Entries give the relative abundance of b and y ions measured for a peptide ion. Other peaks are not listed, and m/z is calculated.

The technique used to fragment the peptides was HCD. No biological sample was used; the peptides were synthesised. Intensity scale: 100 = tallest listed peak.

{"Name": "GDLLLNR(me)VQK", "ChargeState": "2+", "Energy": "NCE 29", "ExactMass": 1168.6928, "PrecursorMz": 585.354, "ions": [
  {"mz": 147.113, "intensity": 17, "label": "y1"},
  {"mz": 173.056, "intensity": 4, "label": "b2"},
  {"mz": 275.171, "intensity": 11, "label": "y2"},
  {"mz": 286.140, "intensity": 84, "label": "b3"},
  {"mz": 374.240, "intensity": 5, "label": "y3"},
  {"mz": 386.245, "intensity": 12, "label": "y6++"},
  {"mz": 398.737, "intensity": 4, "label": "b7++"},
  {"mz": 399.224, "intensity": 29, "label": "b4"},
  {"mz": 442.787, "intensity": 34, "label": "y7++"},
  {"mz": 448.272, "intensity": 1, "label": "b8++"},
  {"mz": 499.329, "intensity": 71, "label": "y8++"},
  {"mz": 512.308, "intensity": 10, "label": "b5"},
  {"mz": 544.357, "intensity": 8, "label": "y4"},
  {"mz": 556.843, "intensity": 8, "label": "y9++"},
  {"mz": 658.399, "intensity": 59, "label": "y5"},
  {"mz": 771.484, "intensity": 100, "label": "y6"},
  {"mz": 796.468, "intensity": 10, "label": "b7"},
  {"mz": 884.568, "intensity": 35, "label": "y7"},
  {"mz": 895.536, "intensity": 21, "label": "b8"},
  {"mz": 997.652, "intensity": 3, "label": "y8"},
  {"mz": 1023.595, "intensity": 19, "label": "b9"}
]}

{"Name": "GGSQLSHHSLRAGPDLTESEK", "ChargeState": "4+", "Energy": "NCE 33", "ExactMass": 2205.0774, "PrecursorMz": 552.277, "ions": [
  {"mz": 115.050, "intensity": 25, "label": "b2"},
  {"mz": 147.113, "intensity": 34, "label": "y1"},
  {"mz": 202.082, "intensity": 11, "label": "b3"},
  {"mz": 276.155, "intensity": 9, "label": "y2"},
  {"mz": 297.142, "intensity": 3, "label": "y5++"},
  {"mz": 330.141, "intensity": 2, "label": "b4"},
  {"mz": 363.187, "intensity": 31, "label": "y3"},
  {"mz": 430.222, "intensity": 3, "label": "b13+++"},
  {"mz": 459.724, "intensity": 2, "label": "y8++"},
  {"mz": 492.230, "intensity": 19, "label": "y4"},
  {"mz": 500.915, "intensity": 3, "label": "b15+++"},
  {"mz": 513.930, "intensity": 38, "label": "y14+++"},
  {"mz": 559.617, "intensity": 47, "label": "y15+++"},
  {"mz": 588.627, "intensity": 66, "label": "y16+++"},
  {"mz": 593.278, "intensity": 38, "label": "y5"},
  {"mz": 626.322, "intensity": 100, "label": "y17+++"},
  {"mz": 658.346, "intensity": 16, "label": "y12++"},
  {"mz": 669.008, "intensity": 15, "label": "y18+++"},
  {"mz": 693.355, "intensity": 3, "label": "b14++"},
  {"mz": 698.019, "intensity": 58, "label": "y19+++"},
  {"mz": 701.862, "intensity": 69, "label": "y13++"},
  {"mz": 706.362, "intensity": 18, "label": "y6"},
  {"mz": 717.026, "intensity": 3, "label": "y20+++"},
  {"mz": 750.869, "intensity": 30, "label": "b15++"},
  {"mz": 770.392, "intensity": 80, "label": "y14++"},
  {"mz": 807.411, "intensity": 6, "label": "b16++"},
  {"mz": 838.921, "intensity": 8, "label": "y15++"},
  {"mz": 882.437, "intensity": 24, "label": "y16++"},
  {"mz": 938.979, "intensity": 10, "label": "y17++"}
]}

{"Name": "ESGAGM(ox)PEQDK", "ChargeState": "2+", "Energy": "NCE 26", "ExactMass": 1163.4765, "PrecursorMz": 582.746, "ions": [
  {"mz": 147.113, "intensity": 2, "label": "y1"},
  {"mz": 217.082, "intensity": 4, "label": "b2"},
  {"mz": 262.140, "intensity": 6, "label": "y2"},
  {"mz": 274.103, "intensity": 3, "label": "b3"},
  {"mz": 345.140, "intensity": 3, "label": "b4"},
  {"mz": 382.168, "intensity": 2, "label": "y6++"},
  {"mz": 390.198, "intensity": 5, "label": "y3"},
  {"mz": 402.162, "intensity": 1, "label": "b5"},
  {"mz": 410.679, "intensity": 4, "label": "y7++"},
  {"mz": 446.197, "intensity": 3, "label": "y8++"},
  {"mz": 474.708, "intensity": 9, "label": "y9++"},
  {"mz": 518.224, "intensity": 6, "label": "y10++"},
  {"mz": 519.241, "intensity": 2, "label": "y4"},
  {"mz": 549.197, "intensity": 5, "label": "b6"},
  {"mz": 616.294, "intensity": 100, "label": "y5"},
  {"mz": 763.329, "intensity": 9, "label": "y6"},
  {"mz": 820.351, "intensity": 31, "label": "y7"},
  {"mz": 891.388, "intensity": 4, "label": "y8"},
  {"mz": 948.409, "intensity": 13, "label": "y9"},
  {"mz": 1035.441, "intensity": 1, "label": "y10"}
]}

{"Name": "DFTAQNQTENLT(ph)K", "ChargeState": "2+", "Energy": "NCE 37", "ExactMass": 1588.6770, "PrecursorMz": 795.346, "ions": [
  {"mz": 147.113, "intensity": 47, "label": "y1"},
  {"mz": 263.103, "intensity": 100, "label": "b2"},
  {"mz": 328.127, "intensity": 26, "label": "y2"},
  {"mz": 364.150, "intensity": 79, "label": "b3"},
  {"mz": 555.254, "intensity": 32, "label": "y4"},
  {"mz": 785.344, "intensity": 32, "label": "y6"}
]}

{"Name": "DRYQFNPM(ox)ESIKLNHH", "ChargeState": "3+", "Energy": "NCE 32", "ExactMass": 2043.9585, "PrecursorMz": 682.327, "ions": [
  {"mz": 156.077, "intensity": 100, "label": "y1"},
  {"mz": 272.135, "intensity": 3, "label": "b2"},
  {"mz": 293.136, "intensity": 3, "label": "y2"},
  {"mz": 324.682, "intensity": 3, "label": "y5++"},
  {"mz": 407.179, "intensity": 4, "label": "y3"},
  {"mz": 412.688, "intensity": 10, "label": "b6++"},
  {"mz": 424.741, "intensity": 2, "label": "y7++"},
  {"mz": 435.199, "intensity": 2, "label": "b3"},
  {"mz": 461.214, "intensity": 6, "label": "b7++"},
  {"mz": 520.263, "intensity": 10, "label": "y4"},
  {"mz": 563.257, "intensity": 11, "label": "b4"},
  {"mz": 611.306, "intensity": 15, "label": "y10++"},
  {"mz": 648.358, "intensity": 12, "label": "y5"},
  {"mz": 710.326, "intensity": 15, "label": "b5"},
  {"mz": 761.442, "intensity": 5, "label": "y6"},
  {"mz": 819.901, "intensity": 2, "label": "b13++"},
  {"mz": 824.369, "intensity": 55, "label": "b6"},
  {"mz": 848.474, "intensity": 9, "label": "y7"},
  {"mz": 876.922, "intensity": 3, "label": "b14++"},
  {"mz": 945.452, "intensity": 15, "label": "b15++"},
  {"mz": 977.516, "intensity": 7, "label": "y8"}
]}

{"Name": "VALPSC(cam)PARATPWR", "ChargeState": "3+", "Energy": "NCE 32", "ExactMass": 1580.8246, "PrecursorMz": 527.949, "ions": [
  {"mz": 171.113, "intensity": 15, "label": "b2"},
  {"mz": 175.119, "intensity": 4, "label": "y1"},
  {"mz": 284.197, "intensity": 2, "label": "b3"},
  {"mz": 458.251, "intensity": 1, "label": "y3"},
  {"mz": 477.767, "intensity": 3, "label": "y8++"},
  {"mz": 557.782, "intensity": 4, "label": "y9++"},
  {"mz": 601.298, "intensity": 15, "label": "y10++"},
  {"mz": 628.312, "intensity": 2, "label": "b6"},
  {"mz": 649.825, "intensity": 100, "label": "y11++"},
  {"mz": 706.367, "intensity": 19, "label": "y12++"},
  {"mz": 741.885, "intensity": 14, "label": "y13++"}
]}

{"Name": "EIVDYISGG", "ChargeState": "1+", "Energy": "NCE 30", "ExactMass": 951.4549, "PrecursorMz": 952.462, "ions": [
  {"mz": 220.093, "intensity": 13, "label": "y3"},
  {"mz": 243.134, "intensity": 62, "label": "b2"},
  {"mz": 333.177, "intensity": 18, "label": "y4"},
  {"mz": 342.202, "intensity": 13, "label": "b3"},
  {"mz": 457.229, "intensity": 100, "label": "b4"},
  {"mz": 496.240, "intensity": 8, "label": "y5"},
  {"mz": 620.293, "intensity": 71, "label": "b5"}
]}

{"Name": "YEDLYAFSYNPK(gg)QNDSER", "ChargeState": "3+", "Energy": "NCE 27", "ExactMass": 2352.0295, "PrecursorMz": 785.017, "ions": [
  {"mz": 175.119, "intensity": 6, "label": "y1"},
  {"mz": 293.113, "intensity": 34, "label": "b2"},
  {"mz": 304.162, "intensity": 2, "label": "y2"},
  {"mz": 391.194, "intensity": 13, "label": "y3"},
  {"mz": 408.140, "intensity": 68, "label": "b3"},
  {"mz": 495.734, "intensity": 4, "label": "y7++"},
  {"mz": 506.221, "intensity": 7, "label": "y4"},
  {"mz": 521.224, "intensity": 15, "label": "b4"},
  {"mz": 544.260, "intensity": 100, "label": "y8++"},
  {"mz": 601.281, "intensity": 24, "label": "y9++"},
  {"mz": 620.263, "intensity": 21, "label": "y5"},
  {"mz": 682.813, "intensity": 8, "label": "y10++"},
  {"mz": 684.288, "intensity": 6, "label": "b5"},
  {"mz": 726.329, "intensity": 18, "label": "y11++"},
  {"mz": 748.322, "intensity": 33, "label": "y6"},
  {"mz": 755.325, "intensity": 5, "label": "b6"},
  {"mz": 799.863, "intensity": 23, "label": "y12++"},
  {"mz": 835.382, "intensity": 24, "label": "y13++"},
  {"mz": 902.393, "intensity": 3, "label": "b7"},
  {"mz": 916.914, "intensity": 27, "label": "y14++"},
  {"mz": 973.456, "intensity": 7, "label": "y15++"},
  {"mz": 990.460, "intensity": 10, "label": "y7"},
  {"mz": 1030.969, "intensity": 17, "label": "y16++"},
  {"mz": 1087.513, "intensity": 99, "label": "y8"},
  {"mz": 1095.490, "intensity": 3, "label": "y17++"},
  {"mz": 1201.556, "intensity": 35, "label": "y9"},
  {"mz": 1364.619, "intensity": 12, "label": "y10"},
  {"mz": 1451.651, "intensity": 16, "label": "y11"},
  {"mz": 1598.719, "intensity": 5, "label": "y12"},
  {"mz": 1669.756, "intensity": 3, "label": "y13"}
]}

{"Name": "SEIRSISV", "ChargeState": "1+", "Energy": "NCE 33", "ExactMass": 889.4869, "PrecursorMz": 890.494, "ions": [
  {"mz": 205.118, "intensity": 5, "label": "y2"},
  {"mz": 217.082, "intensity": 24, "label": "b2"},
  {"mz": 330.166, "intensity": 9, "label": "b3"},
  {"mz": 573.299, "intensity": 9, "label": "b5"},
  {"mz": 674.420, "intensity": 100, "label": "y6"},
  {"mz": 686.383, "intensity": 6, "label": "b6"},
  {"mz": 773.415, "intensity": 9, "label": "b7"}
]}

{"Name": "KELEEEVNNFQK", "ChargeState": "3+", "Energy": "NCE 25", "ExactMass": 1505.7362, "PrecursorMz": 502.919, "ions": [
  {"mz": 147.113, "intensity": 15, "label": "y1"},
  {"mz": 258.145, "intensity": 10, "label": "b2"},
  {"mz": 275.171, "intensity": 7, "label": "y2"},
  {"mz": 315.161, "intensity": 2, "label": "b5++"},
  {"mz": 325.666, "intensity": 6, "label": "y5++"},
  {"mz": 371.229, "intensity": 13, "label": "b3"},
  {"mz": 375.201, "intensity": 10, "label": "y6++"},
  {"mz": 379.682, "intensity": 7, "label": "b6++"},
  {"mz": 422.240, "intensity": 14, "label": "y3"},
  {"mz": 429.216, "intensity": 1, "label": "b7++"},
  {"mz": 486.238, "intensity": 1, "label": "b8++"},
  {"mz": 500.271, "intensity": 22, "label": "b4"},
  {"mz": 536.283, "intensity": 24, "label": "y4"},
  {"mz": 543.259, "intensity": 4, "label": "b9++"},
  {"mz": 616.793, "intensity": 4, "label": "b10++"},
  {"mz": 629.314, "intensity": 35, "label": "b5"},
  {"mz": 650.326, "intensity": 100, "label": "y5"},
  {"mz": 749.394, "intensity": 24, "label": "y6"},
  {"mz": 758.357, "intensity": 88, "label": "b6"},
  {"mz": 857.425, "intensity": 11, "label": "b7"},
  {"mz": 878.437, "intensity": 5, "label": "y7"},
  {"mz": 971.468, "intensity": 3, "label": "b8"},
  {"mz": 1085.511, "intensity": 3, "label": "b9"}
]}

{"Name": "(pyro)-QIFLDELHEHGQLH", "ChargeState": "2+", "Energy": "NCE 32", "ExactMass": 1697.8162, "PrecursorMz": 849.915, "ions": [
  {"mz": 156.077, "intensity": 100, "label": "y1"},
  {"mz": 269.161, "intensity": 18, "label": "y2"},
  {"mz": 372.192, "intensity": 23, "label": "b3"},
  {"mz": 429.204, "intensity": 5, "label": "y7++"},
  {"mz": 454.241, "intensity": 21, "label": "y4"},
  {"mz": 485.276, "intensity": 12, "label": "b4"},
  {"mz": 485.746, "intensity": 4, "label": "y8++"},
  {"mz": 550.268, "intensity": 9, "label": "y9++"},
  {"mz": 591.300, "intensity": 22, "label": "y5"},
  {"mz": 600.303, "intensity": 14, "label": "b5"},
  {"mz": 607.781, "intensity": 9, "label": "y10++"},
  {"mz": 651.809, "intensity": 4, "label": "b11++"},
  {"mz": 664.323, "intensity": 9, "label": "y11++"},
  {"mz": 715.839, "intensity": 16, "label": "b12++"},
  {"mz": 720.342, "intensity": 14, "label": "y6"},
  {"mz": 729.345, "intensity": 11, "label": "b6"},
  {"mz": 737.857, "intensity": 6, "label": "y12++"},
  {"mz": 772.381, "intensity": 4, "label": "b13++"},
  {"mz": 857.401, "intensity": 26, "label": "y7"},
  {"mz": 970.485, "intensity": 11, "label": "y8"},
  {"mz": 979.488, "intensity": 8, "label": "b8"},
  {"mz": 1099.528, "intensity": 6, "label": "y9"},
  {"mz": 1108.531, "intensity": 11, "label": "b9"},
  {"mz": 1214.555, "intensity": 13, "label": "y10"},
  {"mz": 1245.590, "intensity": 7, "label": "b10"},
  {"mz": 1302.611, "intensity": 3, "label": "b11"},
  {"mz": 1327.639, "intensity": 3, "label": "y11"},
  {"mz": 1430.670, "intensity": 17, "label": "b12"},
  {"mz": 1543.754, "intensity": 15, "label": "b13"}
]}

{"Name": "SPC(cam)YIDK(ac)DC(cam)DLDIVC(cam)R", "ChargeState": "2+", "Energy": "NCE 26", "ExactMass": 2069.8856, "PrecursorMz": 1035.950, "ions": [
  {"mz": 175.119, "intensity": 12, "label": "y1"},
  {"mz": 185.092, "intensity": 8, "label": "b2"},
  {"mz": 335.150, "intensity": 37, "label": "y2"},
  {"mz": 345.123, "intensity": 27, "label": "b3"},
  {"mz": 434.218, "intensity": 47, "label": "y3"},
  {"mz": 508.186, "intensity": 51, "label": "b4"},
  {"mz": 547.302, "intensity": 33, "label": "y4"},
  {"mz": 621.270, "intensity": 41, "label": "b5"},
  {"mz": 662.329, "intensity": 26, "label": "y5"},
  {"mz": 736.297, "intensity": 23, "label": "b6"},
  {"mz": 775.413, "intensity": 20, "label": "y6"},
  {"mz": 863.892, "intensity": 4, "label": "y13++"},
  {"mz": 890.440, "intensity": 13, "label": "y7"},
  {"mz": 906.403, "intensity": 15, "label": "b7"},
  {"mz": 943.908, "intensity": 16, "label": "y14++"},
  {"mz": 992.434, "intensity": 34, "label": "y15++"},
  {"mz": 1021.430, "intensity": 16, "label": "b8"},
  {"mz": 1050.471, "intensity": 36, "label": "y8"},
  {"mz": 1165.498, "intensity": 73, "label": "y9"},
  {"mz": 1181.460, "intensity": 4, "label": "b9"},
  {"mz": 1296.487, "intensity": 7, "label": "b10"},
  {"mz": 1335.603, "intensity": 42, "label": "y10"},
  {"mz": 1409.571, "intensity": 4, "label": "b11"},
  {"mz": 1450.630, "intensity": 100, "label": "y11"},
  {"mz": 1524.598, "intensity": 7, "label": "b12"},
  {"mz": 1563.714, "intensity": 47, "label": "y12"},
  {"mz": 1637.682, "intensity": 6, "label": "b13"},
  {"mz": 1726.777, "intensity": 17, "label": "y13"},
  {"mz": 1736.751, "intensity": 5, "label": "b14"},
  {"mz": 1886.808, "intensity": 6, "label": "y14"}
]}

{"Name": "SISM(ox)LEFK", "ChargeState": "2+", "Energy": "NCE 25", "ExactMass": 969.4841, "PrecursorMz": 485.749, "ions": [
  {"mz": 147.113, "intensity": 3, "label": "y1"},
  {"mz": 201.123, "intensity": 24, "label": "b2"},
  {"mz": 288.155, "intensity": 2, "label": "b3"},
  {"mz": 294.181, "intensity": 7, "label": "y2"},
  {"mz": 385.691, "intensity": 9, "label": "y6++"},
  {"mz": 423.224, "intensity": 2, "label": "y3"},
  {"mz": 442.233, "intensity": 3, "label": "y7++"},
  {"mz": 536.308, "intensity": 5, "label": "y4"},
  {"mz": 683.343, "intensity": 4, "label": "y5"},
  {"mz": 770.375, "intensity": 100, "label": "y6"}
]}